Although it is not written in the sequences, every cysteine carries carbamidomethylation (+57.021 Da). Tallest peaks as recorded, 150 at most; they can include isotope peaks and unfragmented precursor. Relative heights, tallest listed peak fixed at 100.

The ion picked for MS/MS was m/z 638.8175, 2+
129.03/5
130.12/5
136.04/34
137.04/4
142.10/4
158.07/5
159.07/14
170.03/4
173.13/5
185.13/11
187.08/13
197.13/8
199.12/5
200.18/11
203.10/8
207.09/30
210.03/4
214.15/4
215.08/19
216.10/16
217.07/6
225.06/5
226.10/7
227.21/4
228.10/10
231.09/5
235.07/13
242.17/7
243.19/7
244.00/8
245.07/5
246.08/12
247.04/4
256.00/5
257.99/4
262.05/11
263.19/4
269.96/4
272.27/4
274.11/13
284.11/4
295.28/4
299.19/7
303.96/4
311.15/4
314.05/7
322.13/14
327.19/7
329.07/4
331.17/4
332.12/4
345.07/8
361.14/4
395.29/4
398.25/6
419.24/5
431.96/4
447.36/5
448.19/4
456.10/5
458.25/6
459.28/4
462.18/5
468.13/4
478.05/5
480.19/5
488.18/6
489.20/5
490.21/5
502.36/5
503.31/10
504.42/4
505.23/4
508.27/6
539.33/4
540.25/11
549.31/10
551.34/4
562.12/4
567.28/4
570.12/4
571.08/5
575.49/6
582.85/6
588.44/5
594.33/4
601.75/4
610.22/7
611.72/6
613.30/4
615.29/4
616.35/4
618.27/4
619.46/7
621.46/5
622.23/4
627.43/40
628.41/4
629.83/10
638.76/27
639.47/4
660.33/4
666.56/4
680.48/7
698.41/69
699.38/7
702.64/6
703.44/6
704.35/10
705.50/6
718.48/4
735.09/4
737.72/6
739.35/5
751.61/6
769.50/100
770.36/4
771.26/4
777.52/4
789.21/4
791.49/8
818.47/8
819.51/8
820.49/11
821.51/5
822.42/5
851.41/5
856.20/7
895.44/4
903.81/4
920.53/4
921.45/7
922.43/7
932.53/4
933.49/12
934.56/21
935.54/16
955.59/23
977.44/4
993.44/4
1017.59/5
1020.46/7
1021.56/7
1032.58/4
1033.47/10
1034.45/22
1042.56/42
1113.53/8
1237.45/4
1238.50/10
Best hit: YASWAASQINR(+10) - 99%
Modifications: a heavy SILAC label on R11 | Theoretical neutral mass: 1275.6236 Da | Precursor mass error: -2.4 ppm | Bonds covered: 9 of 10 | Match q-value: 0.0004 | Taxon: Homo sapiens | Measured neutral mass: 1275.620 Da
Marked peaks: y7 769.50 | y6 698.41 | y9 1042.56 | y5 627.43 | a2 207.09 | y8 955.59 | b3 322.13 | immonium W 159.07 | b2 235.07 | y1 185.13 | y4 540.25 | p-H2O++ 629.83 | y10 1113.53 | y6 isotope 699.38 | y2 299.19 | b4 508.27 | y5 isotope 628.41 | y7 isotope 770.36

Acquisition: The sample material stems from Homo sapiens. Conditions of this sample: strain: HEK293 Flp-In T-REx; material: whole cell lysate; medium: SILAC DMEM high glucose with 10% dialyzed FBS; time: 72 h after siRNA transfection; silac mix: TRABD siRNA versus non-targeting siRNA. Enzyme: trypsin. Recorded with HCD fragmentation (instrument: Orbitrap Ascend). The fragment scans are low resolution (about ±0.5 m/z).